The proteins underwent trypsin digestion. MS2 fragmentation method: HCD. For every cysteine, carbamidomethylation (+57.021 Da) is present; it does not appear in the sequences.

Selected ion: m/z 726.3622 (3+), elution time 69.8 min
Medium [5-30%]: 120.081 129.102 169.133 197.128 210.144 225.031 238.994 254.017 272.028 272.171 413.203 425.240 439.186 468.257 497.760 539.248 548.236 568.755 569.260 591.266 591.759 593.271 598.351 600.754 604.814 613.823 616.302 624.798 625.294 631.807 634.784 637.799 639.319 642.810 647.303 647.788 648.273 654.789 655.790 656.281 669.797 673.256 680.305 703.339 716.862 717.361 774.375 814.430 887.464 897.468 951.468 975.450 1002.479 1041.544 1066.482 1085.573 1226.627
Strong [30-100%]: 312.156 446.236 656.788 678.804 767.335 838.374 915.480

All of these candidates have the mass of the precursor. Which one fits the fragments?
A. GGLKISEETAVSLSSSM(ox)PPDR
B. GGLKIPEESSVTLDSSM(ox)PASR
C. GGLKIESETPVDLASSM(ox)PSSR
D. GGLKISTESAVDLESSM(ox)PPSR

C: GGLKIESETPVDLASSM(ox)PSSR. Match counts for b and y ions: 4 for A, 0 for B, 12 for C and 0 for D.

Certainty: 0.99
Annotation: 312.156 PVD internal, 413.203 TPVD internal, 425.240 PVDL internal, 446.236 y_4, 497.760 b_10-H2O++, 593.271 y_5, 598.351 b_6, 604.814 b_12-H2O++, 613.823 b_12++, 616.302 y_6-CH4SO, 631.807 y_12++, 680.305 y_6, 703.339 y_7-CH4SO, 767.335 y_7, 774.375 y_8-CH4SO, 814.430 b_8, 838.374 y_8, 887.464 y_9-CH4SO, 897.468 b_9-H2O, 915.480 b_9, 1002.479 y_10-CH4SO, 1066.482 y_10, 1226.627 b_12